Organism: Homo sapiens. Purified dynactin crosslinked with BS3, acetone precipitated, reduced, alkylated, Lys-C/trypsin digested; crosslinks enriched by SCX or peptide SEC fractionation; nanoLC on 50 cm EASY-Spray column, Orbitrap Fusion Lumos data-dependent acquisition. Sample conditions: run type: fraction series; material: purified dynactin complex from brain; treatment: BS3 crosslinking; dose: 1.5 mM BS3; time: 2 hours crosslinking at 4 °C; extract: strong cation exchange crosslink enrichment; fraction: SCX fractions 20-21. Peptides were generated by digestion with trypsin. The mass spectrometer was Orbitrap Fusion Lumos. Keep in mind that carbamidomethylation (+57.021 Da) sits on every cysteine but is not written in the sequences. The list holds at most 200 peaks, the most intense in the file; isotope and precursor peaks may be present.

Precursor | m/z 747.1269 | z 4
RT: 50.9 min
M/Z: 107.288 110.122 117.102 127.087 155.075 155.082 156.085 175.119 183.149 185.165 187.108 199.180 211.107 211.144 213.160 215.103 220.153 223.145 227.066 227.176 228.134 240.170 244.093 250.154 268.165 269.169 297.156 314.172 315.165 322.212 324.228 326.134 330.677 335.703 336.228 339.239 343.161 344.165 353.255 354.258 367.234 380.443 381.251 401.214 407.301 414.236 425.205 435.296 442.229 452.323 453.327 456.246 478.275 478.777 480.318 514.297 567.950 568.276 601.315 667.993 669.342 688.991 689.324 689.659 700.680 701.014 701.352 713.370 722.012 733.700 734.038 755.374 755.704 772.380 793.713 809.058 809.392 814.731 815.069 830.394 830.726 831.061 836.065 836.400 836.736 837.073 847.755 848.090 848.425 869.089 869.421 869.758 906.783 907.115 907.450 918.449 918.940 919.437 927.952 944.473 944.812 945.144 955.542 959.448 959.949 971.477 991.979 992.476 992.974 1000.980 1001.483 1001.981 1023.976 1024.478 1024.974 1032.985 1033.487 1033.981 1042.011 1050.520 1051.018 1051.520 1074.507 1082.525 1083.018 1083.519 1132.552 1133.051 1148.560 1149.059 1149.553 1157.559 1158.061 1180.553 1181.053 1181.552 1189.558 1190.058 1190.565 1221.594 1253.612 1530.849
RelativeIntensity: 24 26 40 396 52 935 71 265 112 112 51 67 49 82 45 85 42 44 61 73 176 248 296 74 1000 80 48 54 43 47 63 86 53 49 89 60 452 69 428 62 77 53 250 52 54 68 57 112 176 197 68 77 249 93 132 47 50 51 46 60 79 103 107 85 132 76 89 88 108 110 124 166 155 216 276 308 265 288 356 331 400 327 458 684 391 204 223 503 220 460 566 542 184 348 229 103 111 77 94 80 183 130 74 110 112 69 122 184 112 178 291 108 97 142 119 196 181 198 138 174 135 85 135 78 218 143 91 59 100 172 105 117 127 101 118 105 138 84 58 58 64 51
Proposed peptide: GPLLVQDVVFTDEM(ox)AHFDRERIPER - 99%
Modifications: oxidation on M14 | Elemental formula: C131H205N37O41S | Mass error: -1.0 ppm | Explained intensity: 65% | Backbone bonds with an ion: 14 of 24 | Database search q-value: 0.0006 | Precursor neutral mass: 2984.478 Da | Stretches of unproven order: G1-P2, D7-V8, T11-M14, A15-D18, R19-E20, P23-E24
Interpreted peaks: 127.087 a2+, 155.082 b2+, 156.085 b2+ isotope, 175.119 y1+, 183.149 internal-PL-CO, 185.165 internal-LV-CO, 187.108 internal-DV-CO, 199.180 internal-LL-CO, 211.144 internal-PL, 213.160 internal-LV, 215.103 internal-DV, 227.176 internal-LL, 228.134 internal-VQ, 240.170 a3+, 244.093 internal-QD, 250.154 b3-H2O+, 268.165 b3+, 269.169 b3+ isotope, 314.172 internal-DVV, 324.228 internal-PLL, 335.703 y5++, 343.161 internal-VQD, 344.165 internal-VQD isotope, 353.255 a4+, 354.258 a4+ isotope, 381.251 b4+, 401.214 y3+, 442.229 internal-VQDV, 452.323 a5+, 453.327 a5+ isotope, 456.246 internal-LVQD, 478.275 y7++, 478.777 y7++ isotope, 480.318 b5+, 514.297 y4+, 669.342 y10-NH3++, 688.991 y16+++, 689.324 y16+++ isotope, 689.659 y16+++ 2nd isotope, 713.370 y11++, 722.012 y17+++, 836.065 y20+++, 836.400 y20+++ isotope, 836.736 y20+++ 2nd isotope, 837.073 y20+++ 3rd isotope, 869.089 y21+++, 869.421 y21+++ isotope, 869.758 y21+++ 2nd isotope, 906.783 y22+++, 907.115 y22+++ isotope, 907.450 y22+++ 2nd isotope, 944.473 y23+++, 944.812 y23+++ isotope, 945.144 y23+++ 2nd isotope, 955.542 y7+, 959.448 y15++, 959.949 y15++ isotope, 1000.980 y16-CH4SO++, 1001.483 y16-CH4SO++ isotope, 1001.981 y16-CH4SO++ 2nd isotope, 1023.976 y16-H2O++, 1024.478 y16-NH3++, 1024.974 y16-NH3++ isotope, 1032.985 y16++, 1033.487 y16++ isotope, 1033.981 y16++ 2nd isotope, 1050.520 y17-CH4SO++, 1051.018 y17-CH4SO++ isotope, 1051.520 y17-CH4SO++ 2nd isotope, 1082.525 y17++, 1157.559 y19-CH4SO++, 1158.061 y19-CH4SO++ isotope, 1180.553 y19-H2O++, 1181.053 y19-H2O++ isotope, 1181.552 y19-H2O++ 2nd isotope, 1189.558 y19++, 1190.058 y19++ isotope, 1190.565 y19++ 2nd isotope